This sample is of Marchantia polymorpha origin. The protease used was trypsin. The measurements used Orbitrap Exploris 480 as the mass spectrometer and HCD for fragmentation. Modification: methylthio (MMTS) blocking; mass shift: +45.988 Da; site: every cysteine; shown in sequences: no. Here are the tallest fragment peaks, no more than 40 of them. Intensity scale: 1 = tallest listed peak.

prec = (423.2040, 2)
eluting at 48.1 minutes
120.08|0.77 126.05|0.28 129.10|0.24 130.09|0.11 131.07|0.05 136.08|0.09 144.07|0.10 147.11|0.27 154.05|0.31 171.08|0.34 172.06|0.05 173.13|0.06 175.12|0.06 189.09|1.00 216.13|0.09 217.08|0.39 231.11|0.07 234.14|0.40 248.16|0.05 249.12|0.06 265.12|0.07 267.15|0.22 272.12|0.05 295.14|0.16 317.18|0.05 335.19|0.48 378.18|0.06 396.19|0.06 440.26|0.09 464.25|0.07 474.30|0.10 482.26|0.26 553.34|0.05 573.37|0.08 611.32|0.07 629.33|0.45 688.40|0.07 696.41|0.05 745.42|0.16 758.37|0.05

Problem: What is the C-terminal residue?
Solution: K (lysine).

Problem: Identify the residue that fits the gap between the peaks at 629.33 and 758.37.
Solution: The two peaks differ by 129.04; this matches glutamate (E), residue mass 129.04.

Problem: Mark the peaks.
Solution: y1 +K = 147.11, y2 +S = 234.14, y3 +T = 335.19, y4 +F = 482.26, y5 +F = 629.33, y6 +E = 758.37, b2 +SE = 217.08, y1-H2O = 129.10, y1-NH3 = 130.09, y2-H2O = 216.13, y3-H2O = 317.18, y4-H2O = 464.25, y5-H2O = 611.32, a2 = 189.09, int FT-H2O = 231.11, int FT = 249.12, int FF-CO = 267.15, int FF = 295.14, int FFT-H2O = 378.18, int FFT = 396.19, imm. F = 120.08

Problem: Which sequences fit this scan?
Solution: SEFFTSK [confident, 99%]

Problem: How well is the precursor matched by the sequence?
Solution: The m/z calculates to 423.2056, so the error is -3.8 ppm.